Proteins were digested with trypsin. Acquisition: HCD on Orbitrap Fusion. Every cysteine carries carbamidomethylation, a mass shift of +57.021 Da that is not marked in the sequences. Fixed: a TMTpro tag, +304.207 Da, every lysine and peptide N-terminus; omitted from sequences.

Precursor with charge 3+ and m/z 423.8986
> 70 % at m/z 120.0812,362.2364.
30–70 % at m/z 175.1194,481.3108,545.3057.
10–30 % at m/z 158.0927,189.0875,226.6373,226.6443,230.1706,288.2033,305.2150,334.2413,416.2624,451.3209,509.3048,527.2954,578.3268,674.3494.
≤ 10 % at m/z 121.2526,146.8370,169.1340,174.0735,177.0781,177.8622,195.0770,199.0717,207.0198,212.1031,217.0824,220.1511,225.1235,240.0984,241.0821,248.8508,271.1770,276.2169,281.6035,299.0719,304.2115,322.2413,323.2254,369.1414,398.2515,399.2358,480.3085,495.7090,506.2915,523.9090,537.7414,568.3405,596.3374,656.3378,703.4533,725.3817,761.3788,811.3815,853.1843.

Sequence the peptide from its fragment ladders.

The precursor ion at m/z 423.8986 carries charge 3+, so its neutral mass is 1268.674 Da.

y series from the C-terminal end, starting value H2O + H+ (19.018):
y1 175.1194: +156.1016 = R
y2 288.2033: +113.0839 = L/I
y3 416.2624: +128.0591 = Q
y4 545.3057: +129.0433 = E
y5 674.3494: +129.0437 = E
y6 761.3788: +87.0294 = S
Between the last y ion and the whole peptide (MH+): 508.30 = maybe F + G, after taking off the terminal +304.21; order not shown

Reading the b ions from the N-terminus, with a proton (1.007) as the start:
b1 362.2364: +361.2291 = G with the terminal +304.21
b2 509.3048: +147.0684 = F
b3 596.3374: +87.0326 = S
b4 725.3817: +129.0443 = E

The spectrum matches GFSEEQLR, whose calculated mass is 1268.669 Da. The ladders do not distinguish L from I.

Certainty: 0.99
Peak annotations: 362.2364 = b1, 120.0812 = Imm-F, 175.1194 = y1, 481.3108 = a2, 545.3057 = y4, 509.3048 = b2, 416.2624 = y3, 288.2033 = y2, 158.0927 = y1-NH3, 578.3268 = b3-H2O, 527.2954 = y4-H2O, 305.2150 = tag ion, 334.2413 = a1, 674.3494 = y5, 189.0875 = SE-CO internal, 656.3378 = y5-H2O, 399.2358 = y3-NH3, 199.0717 = SE-H2O internal, 596.3374 = b3, 271.1770 = y2-NH3, 217.0824 = SE internal, 568.3405 = a3, 761.3788 = y6, 725.3817 = b4, 398.2515 = y3-H2O